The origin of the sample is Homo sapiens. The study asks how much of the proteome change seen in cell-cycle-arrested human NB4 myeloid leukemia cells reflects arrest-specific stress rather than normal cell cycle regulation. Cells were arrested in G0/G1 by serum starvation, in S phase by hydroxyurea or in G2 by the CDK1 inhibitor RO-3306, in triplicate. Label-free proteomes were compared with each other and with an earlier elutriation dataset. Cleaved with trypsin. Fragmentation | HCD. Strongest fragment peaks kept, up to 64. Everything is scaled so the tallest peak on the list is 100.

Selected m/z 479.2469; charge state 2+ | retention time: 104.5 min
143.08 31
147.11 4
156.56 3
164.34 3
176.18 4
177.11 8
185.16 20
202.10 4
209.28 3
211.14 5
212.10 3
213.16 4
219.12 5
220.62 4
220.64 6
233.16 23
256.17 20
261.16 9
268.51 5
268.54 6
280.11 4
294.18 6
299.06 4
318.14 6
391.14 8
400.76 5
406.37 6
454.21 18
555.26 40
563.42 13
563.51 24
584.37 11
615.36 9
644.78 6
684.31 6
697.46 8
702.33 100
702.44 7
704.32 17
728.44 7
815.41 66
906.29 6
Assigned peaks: 702.33 y5 | 815.41 y6 | 555.26 y4 | 143.08 b1 | 233.16 internal LF-CO | 256.17 b2 | 454.21 y3 | 261.16 internal LF | 294.18 y2 | 684.31 y5-H2O | 147.11 y1
Putative IDs:
1) [+43.0058]-VLFTC[+57.0215]FK: confident, 99%
Mods: carbamylation on the N-terminus and carbamidomethylation on C5
Formula: C45H68N10O11S
Theoretical neutral mass: 956.4790 Da
Precursor error: +0.3 ppm
Bond coverage: 6 of 6
Order not fixed by the main ion series: none